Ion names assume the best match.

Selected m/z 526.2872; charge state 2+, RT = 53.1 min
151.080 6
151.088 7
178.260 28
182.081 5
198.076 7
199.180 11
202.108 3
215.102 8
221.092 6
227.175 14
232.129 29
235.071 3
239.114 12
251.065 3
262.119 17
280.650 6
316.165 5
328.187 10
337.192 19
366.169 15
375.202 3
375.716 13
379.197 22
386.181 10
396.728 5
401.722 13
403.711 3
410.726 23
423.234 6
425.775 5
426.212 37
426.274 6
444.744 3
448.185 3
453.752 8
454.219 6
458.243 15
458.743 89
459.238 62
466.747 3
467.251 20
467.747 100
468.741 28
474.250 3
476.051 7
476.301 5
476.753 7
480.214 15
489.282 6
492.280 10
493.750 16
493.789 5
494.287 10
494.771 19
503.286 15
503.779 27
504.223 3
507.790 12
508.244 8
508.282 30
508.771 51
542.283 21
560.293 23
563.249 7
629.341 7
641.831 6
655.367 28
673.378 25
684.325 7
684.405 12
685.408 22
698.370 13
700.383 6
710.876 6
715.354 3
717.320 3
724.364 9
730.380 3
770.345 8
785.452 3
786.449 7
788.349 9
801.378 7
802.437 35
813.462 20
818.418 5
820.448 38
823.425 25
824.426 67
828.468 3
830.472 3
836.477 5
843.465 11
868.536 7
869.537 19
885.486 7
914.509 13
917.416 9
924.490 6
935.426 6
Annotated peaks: b(8)++ = 467.75, b(8)-H2O++ = 458.74, b(8)-NH3++ = 459.24, b(7) = 820.45, b(7)-H2O = 802.44, y(2) = 232.13, b(6)-H2O = 655.37, b(6) = 673.38, b(5) = 560.29, b(7)++ = 410.73, y(3) = 379.20, b(5)-H2O = 542.28, y(7) = 813.46, b(6)++ = 337.19, internal FN = 262.12, b(7)-H2O++ = 401.72, y(8) = 914.51, b(2) = 239.11, y(4) = 492.28, b(6)-H2O++ = 328.19, y(2)-NH3 = 215.10, y(5) = 629.34, b(4) = 423.23, y(6) = 700.38, b(5)++ = 280.65, internal LFN = 375.20
Proposed peptides: {"HTIAHLFNV": "99%"}
Modifications: none
Molecular formula: C49H74N14O12
Theoretical neutral mass: 1050.5611 Da
Precursor mass error: -1.2 ppm
Share of listed intensity explained: 44%
Protein: NADPH oxidase 2 (CYBB, P04839)
Protein positions: 115-123
Organism: Homo sapiens
Residues whose order the peaks leave open: none

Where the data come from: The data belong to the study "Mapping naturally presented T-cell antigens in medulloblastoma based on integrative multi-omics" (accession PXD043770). Material from Homo sapiens was analysed. Conditions of this sample: material: brain tumor tissue; clinical group: medulloblastoma; extract: HLA class I immunoprecipitation (W6/32). Was there a digestion step? No, the peptides were measured without protease treatment. Instrument = Orbitrap Fusion Lumos; fragmentation = CID.